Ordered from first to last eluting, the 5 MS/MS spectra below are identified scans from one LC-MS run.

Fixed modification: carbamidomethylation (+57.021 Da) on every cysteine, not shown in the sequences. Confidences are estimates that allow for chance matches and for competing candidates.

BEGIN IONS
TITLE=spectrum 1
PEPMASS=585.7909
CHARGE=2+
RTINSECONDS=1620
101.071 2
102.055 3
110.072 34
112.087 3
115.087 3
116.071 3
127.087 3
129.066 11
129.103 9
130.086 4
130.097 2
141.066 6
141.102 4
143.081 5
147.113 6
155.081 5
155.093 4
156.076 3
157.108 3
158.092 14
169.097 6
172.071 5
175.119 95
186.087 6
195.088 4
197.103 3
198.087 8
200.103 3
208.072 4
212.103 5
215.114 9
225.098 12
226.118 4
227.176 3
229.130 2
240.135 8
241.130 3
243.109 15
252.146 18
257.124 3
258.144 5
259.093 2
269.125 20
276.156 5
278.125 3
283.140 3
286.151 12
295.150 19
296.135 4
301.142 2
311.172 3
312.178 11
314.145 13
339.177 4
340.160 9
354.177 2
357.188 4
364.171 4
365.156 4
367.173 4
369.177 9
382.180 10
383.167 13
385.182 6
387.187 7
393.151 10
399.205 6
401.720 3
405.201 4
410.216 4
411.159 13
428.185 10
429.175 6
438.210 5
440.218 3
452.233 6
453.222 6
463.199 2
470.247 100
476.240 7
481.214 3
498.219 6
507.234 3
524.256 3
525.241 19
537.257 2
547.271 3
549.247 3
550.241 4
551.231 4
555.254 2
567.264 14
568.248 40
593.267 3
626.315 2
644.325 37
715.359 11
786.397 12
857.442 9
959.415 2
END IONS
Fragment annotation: 147.113 = y1 +K; 276.156 = y2 +E; 405.201 = y3 +E; 476.240 = y4 +A; 547.271 = y5 +A; 644.325 = y6 +P; 715.359 = y7 +A; 786.397 = y8 +A; 857.442 = y9 +A; 172.071 = b3 +GGG; 243.109 = b4 +A; 314.145 = b5 +A; 385.182 = b6 +A; 129.103 = y1-18; 130.086 = y1-17; 258.144 = y2-18; 387.187 = y3-18; 626.315 = y6-18; 225.098 = b4-18; 296.135 = b5-18; 367.173 = b6-18; 438.210 = b7-18; 215.114 = a4; 286.151 = a5; 357.188 = a6; 102.055 = immonium E
Candidate sequences:
- GGGAAAAAPAAEEK (secure, 99%)
Mass error: -0.4 ppm; Measured neutral mass: 1169.567 Da

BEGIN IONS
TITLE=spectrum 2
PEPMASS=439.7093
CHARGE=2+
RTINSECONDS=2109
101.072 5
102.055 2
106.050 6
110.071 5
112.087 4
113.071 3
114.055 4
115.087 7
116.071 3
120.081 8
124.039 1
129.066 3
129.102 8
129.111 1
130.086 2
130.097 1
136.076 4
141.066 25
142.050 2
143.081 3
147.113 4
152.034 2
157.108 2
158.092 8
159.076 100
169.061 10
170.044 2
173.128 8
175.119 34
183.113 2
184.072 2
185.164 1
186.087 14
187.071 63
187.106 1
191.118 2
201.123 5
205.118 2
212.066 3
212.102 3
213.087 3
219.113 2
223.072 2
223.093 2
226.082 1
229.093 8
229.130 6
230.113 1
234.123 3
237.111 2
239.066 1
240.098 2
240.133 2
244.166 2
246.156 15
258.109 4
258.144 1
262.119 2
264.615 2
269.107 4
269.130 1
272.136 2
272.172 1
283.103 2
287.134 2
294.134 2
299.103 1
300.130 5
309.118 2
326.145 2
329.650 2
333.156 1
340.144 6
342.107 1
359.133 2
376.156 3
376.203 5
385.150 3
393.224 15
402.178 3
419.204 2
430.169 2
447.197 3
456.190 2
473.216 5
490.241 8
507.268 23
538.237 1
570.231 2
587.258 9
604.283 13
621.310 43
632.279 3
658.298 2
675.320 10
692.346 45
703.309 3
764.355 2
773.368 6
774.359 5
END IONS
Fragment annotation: 175.119 = y1 +R; 246.156 = y2 +A; 393.224 = y3 +F; 507.268 = y4 +N; 621.310 = y5 +N; 692.346 = y6 +A; 187.071 = b2 +DA; 258.109 = b3 +A; 157.108 = y1-18; 158.092 = y1-17; 229.130 = y2-17; 490.241 = y4-17; 604.283 = y5-17; 675.320 = y6-17; 169.061 = b2-18; 240.098 = b3-18; 159.076 = a2; 230.113 = a3; 115.087 = internal-AA-28; 143.081 = internal-AA; 186.087 = internal-AN; 191.118 = internal-FA-28; 219.113 = internal-FA; 229.093 = internal-NN; 234.123 = internal-NF-28; 262.119 = internal-NF; 300.130 = internal-ANN; 333.156 = internal-NFA; 447.197 = internal-ANNF; 112.087 = immonium R-17; 120.081 = immonium F
Candidate sequences:
- DAANNFAR (secure, 99%)
Mass error: -0.2 ppm; Measured neutral mass: 877.404 Da

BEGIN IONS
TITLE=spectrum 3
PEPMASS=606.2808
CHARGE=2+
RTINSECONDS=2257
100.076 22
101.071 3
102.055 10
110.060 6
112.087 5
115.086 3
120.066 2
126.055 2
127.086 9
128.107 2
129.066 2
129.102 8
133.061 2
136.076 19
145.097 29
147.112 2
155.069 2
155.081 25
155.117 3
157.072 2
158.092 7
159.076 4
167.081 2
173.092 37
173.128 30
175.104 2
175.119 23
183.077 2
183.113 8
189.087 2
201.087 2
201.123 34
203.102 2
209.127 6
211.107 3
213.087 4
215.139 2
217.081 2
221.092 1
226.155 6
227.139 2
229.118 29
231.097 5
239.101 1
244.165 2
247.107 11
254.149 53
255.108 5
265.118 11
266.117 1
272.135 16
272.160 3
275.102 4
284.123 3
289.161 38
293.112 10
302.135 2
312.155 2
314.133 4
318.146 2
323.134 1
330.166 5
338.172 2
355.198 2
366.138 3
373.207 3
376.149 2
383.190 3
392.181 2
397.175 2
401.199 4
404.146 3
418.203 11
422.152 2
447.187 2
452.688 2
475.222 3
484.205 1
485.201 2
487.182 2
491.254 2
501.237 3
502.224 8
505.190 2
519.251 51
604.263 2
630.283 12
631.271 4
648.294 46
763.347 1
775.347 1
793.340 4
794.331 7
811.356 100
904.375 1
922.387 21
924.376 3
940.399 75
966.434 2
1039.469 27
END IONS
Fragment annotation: 175.119 = y1 +R; 289.161 = y2 +N; 418.203 = y3 +E; 519.251 = y4 +T; 648.294 = y5 +E; 811.356 = y6 +Y; 940.399 = y7 +E; 1039.469 = y8 +V; 173.092 = b2 +AT; 272.160 = b3 +V; 401.199 = b4 +E; 158.092 = y1-17; 272.135 = y2-17; 501.237 = y4-18; 502.224 = y4-17; 630.283 = y5-18; 631.271 = y5-17; 793.340 = y6-18; 794.331 = y6-17; 397.175 = y6-18^2+; 922.387 = y7-18; 155.081 = b2-18; 254.149 = b3-18; 383.190 = b4-18; 145.097 = a2; 244.165 = a3; 373.207 = a4; 173.128 = internal-TV-28; 183.113 = internal-TV-18; 201.123 = internal-TV; 203.102 = internal-ET-28; 211.107 = internal-VE-18; 213.087 = internal-ET-18; 229.118 = internal-VE; 231.097 = internal-ET; 265.118 = internal-EY-28; 275.102 = internal-EY-18; 293.112 = internal-EY; 312.155 = internal-TVE-18; 330.166 = internal-TVE; 392.181 = internal-VEY; 404.146 = internal-EYE-18; 422.152 = internal-EYE; 102.055 = immonium E; 112.087 = immonium R-17; 136.076 = immonium Y
Candidate sequences:
- ATVEYETENR (secure, 99%)
Mass error: +0.4 ppm; Measured neutral mass: 1210.547 Da

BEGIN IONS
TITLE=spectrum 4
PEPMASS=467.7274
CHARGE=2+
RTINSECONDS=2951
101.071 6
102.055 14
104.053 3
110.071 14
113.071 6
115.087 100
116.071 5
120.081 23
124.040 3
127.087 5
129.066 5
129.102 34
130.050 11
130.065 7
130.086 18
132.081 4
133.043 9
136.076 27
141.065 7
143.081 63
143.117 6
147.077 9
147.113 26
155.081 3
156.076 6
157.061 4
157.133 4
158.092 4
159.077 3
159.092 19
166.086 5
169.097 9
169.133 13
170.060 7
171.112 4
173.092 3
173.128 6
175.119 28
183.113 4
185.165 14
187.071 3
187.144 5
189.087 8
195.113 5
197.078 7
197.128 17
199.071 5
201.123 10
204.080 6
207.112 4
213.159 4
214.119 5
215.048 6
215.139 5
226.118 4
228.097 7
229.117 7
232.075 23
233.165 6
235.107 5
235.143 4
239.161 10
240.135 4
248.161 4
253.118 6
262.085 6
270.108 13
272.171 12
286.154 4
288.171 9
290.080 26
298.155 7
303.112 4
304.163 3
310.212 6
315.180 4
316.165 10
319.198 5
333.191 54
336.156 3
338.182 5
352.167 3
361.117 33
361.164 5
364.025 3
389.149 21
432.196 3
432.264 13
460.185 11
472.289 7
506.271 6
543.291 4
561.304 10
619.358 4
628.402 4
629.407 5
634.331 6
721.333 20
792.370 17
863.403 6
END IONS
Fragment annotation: 147.113 = y1 +K; 333.191 = y2 +W; 432.264 = y3 +V; 561.304 = y4 +E; 721.333 = y5 +C; 792.370 = y6 +A; 863.403 = y7 +A; 143.081 = b2 +AA; 214.119 = b3 +A; 129.102 = y1-18; 130.086 = y1-17; 315.180 = y2-18; 316.165 = y2-17; 543.291 = y4-18; 352.167 = y5-18^2+; 115.087 = a2; 303.112 = internal-AAC; 361.117 = internal-ACE; 389.149 = internal-CEV; 460.185 = internal-ACEV; 102.055 = immonium E; 133.043 = immonium C(cam); 159.092 = immonium W
Candidate sequences:
- AAACEVWK (secure, 99%)
Mass error: +2.6 ppm; Source protein: Ribulose bisphosphate carboxylase large chain (rbcL, O03042); Residues: 456-463; Measured neutral mass: 933.440 Da

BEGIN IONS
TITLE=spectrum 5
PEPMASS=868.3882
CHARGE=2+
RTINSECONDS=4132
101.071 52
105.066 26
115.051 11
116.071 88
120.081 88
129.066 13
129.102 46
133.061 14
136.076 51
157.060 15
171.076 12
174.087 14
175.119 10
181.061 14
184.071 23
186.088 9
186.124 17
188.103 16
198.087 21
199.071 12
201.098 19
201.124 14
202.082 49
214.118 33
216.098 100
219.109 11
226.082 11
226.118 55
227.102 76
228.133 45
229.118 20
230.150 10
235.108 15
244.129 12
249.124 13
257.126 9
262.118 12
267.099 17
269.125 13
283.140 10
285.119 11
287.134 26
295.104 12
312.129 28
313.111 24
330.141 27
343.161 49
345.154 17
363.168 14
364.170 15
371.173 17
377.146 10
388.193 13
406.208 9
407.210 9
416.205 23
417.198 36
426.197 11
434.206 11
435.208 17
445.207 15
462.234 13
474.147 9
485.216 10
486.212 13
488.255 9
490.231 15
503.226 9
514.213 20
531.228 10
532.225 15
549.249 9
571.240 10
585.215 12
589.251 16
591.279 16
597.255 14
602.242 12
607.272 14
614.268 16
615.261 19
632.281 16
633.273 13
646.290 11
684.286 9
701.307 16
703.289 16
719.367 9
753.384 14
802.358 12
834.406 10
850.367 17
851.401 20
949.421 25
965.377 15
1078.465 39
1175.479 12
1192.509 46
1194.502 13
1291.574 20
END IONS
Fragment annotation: 116.071 = y1 +P; 244.129 = y2 +Q; 445.207 = y4 +NS; 115.051 = b2 +GG; 228.133 = b3 +L; 343.161 = b4 +D; 490.231 = b5 +F; 591.279 = b6 +T; 719.367 = b7 +K; 834.406 = b8 +D; 949.421 = b9 +D; 1078.465 = b10 +E; 1192.509 = b11 +N; 1291.574 = b12 +V; 646.290 = b12^2+; 226.118 = y2-18; 227.102 = y2-17; 615.261 = y11-17^2+; 531.228 = b10-17^2+; 1175.479 = b11-17; 802.358 = b15-17^2+; 462.234 = a5; 312.129 = internal-NSQ-18; 330.141 = internal-NSQ; 474.147 = internal-DDEN; 101.071 = immonium Q; 120.081 = immonium F
Candidate sequences:
- GGLDFTKDDENVNSQP (secure, 99%)
Mass error: -4.5 ppm; Source protein: Ribulose bisphosphate carboxylase large chain (rbcL, O03042); Residues: 195-210; Measured neutral mass: 1734.762 Da

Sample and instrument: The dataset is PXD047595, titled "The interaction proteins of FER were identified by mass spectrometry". The sample derives from Arabidopsis thaliana. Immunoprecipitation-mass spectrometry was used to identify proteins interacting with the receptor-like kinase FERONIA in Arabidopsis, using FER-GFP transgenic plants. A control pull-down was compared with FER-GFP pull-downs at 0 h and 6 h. Proteins were subjected to digestion with trypsin. Fragmentation was carried out by HCD, with Q Exactive Plus as the instrument.